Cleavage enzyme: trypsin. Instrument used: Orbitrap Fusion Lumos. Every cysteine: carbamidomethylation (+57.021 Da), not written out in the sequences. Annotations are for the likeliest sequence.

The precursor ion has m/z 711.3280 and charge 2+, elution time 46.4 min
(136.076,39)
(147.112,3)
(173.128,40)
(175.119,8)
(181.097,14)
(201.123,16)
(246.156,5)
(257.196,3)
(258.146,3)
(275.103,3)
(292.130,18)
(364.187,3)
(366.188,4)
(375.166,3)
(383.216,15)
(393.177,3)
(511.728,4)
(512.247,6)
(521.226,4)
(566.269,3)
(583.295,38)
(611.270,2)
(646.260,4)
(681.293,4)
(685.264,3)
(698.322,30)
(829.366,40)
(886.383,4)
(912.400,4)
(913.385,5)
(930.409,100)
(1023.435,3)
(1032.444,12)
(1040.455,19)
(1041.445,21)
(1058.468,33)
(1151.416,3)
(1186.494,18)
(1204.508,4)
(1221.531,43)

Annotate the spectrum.
| m/z | ion |
|---|---|
| 175.119 | y1 +R |
| 246.156 | y2 +A |
| 383.216 | y3 +H |
| 583.295 | y5 +AE |
| 698.322 | y6 +D |
| 829.366 | y7 +M |
| 930.409 | y8 +T |
| 1058.468 | y9 +Q |
| 1221.531 | y10 +Y |
| 611.270 | y10++ |
| 201.123 | b2 +SI |
| 364.187 | b3 +Y |
| 366.188 | y3-NH3 |
| 566.269 | y5-NH3 |
| 681.293 | y6-NH3 |
| 912.400 | y8-H2O |
| 913.385 | y8-NH3 |
| 1040.455 | y9-H2O |
| 1041.445 | y9-NH3 |
| 521.226 | y9-NH3++ |
| 1204.508 | y10-NH3 |
| 173.128 | a2 |
| 292.130 | int YQ |
| 375.166 | int YQT-H2O |
| 393.177 | int YQT |
| 136.076 | imm(Y) |

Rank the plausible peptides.
SIYQTMDAEHAR - 99%

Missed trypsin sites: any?
No missed sites.